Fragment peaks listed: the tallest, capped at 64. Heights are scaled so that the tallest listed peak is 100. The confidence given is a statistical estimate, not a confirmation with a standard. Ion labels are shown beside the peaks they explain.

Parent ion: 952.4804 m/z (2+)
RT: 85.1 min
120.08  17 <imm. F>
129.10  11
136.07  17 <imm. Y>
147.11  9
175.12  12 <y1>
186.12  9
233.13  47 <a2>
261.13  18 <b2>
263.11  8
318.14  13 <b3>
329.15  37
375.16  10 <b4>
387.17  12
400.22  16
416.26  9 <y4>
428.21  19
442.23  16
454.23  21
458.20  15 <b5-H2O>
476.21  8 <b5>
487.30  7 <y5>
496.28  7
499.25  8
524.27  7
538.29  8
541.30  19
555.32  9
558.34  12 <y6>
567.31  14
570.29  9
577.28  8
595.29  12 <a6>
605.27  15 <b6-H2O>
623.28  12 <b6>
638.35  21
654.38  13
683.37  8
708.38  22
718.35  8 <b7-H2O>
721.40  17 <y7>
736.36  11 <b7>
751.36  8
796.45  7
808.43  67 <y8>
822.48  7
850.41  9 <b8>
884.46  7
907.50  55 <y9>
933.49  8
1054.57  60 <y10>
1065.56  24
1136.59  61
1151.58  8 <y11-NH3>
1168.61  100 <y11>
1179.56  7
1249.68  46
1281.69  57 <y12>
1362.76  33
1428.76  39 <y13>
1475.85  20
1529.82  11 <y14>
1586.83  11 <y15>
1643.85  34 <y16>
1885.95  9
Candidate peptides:
* PYGGTFLNFVSYAAGALR (0.90)
Modified residues: none
Formula: C90H130N22O24
Monoisotopic mass: 1902.9628 Da
Share of listed intensity explained: 57%
Bond coverage: 14 of 17

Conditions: Digestion of the proteins employed trypsin.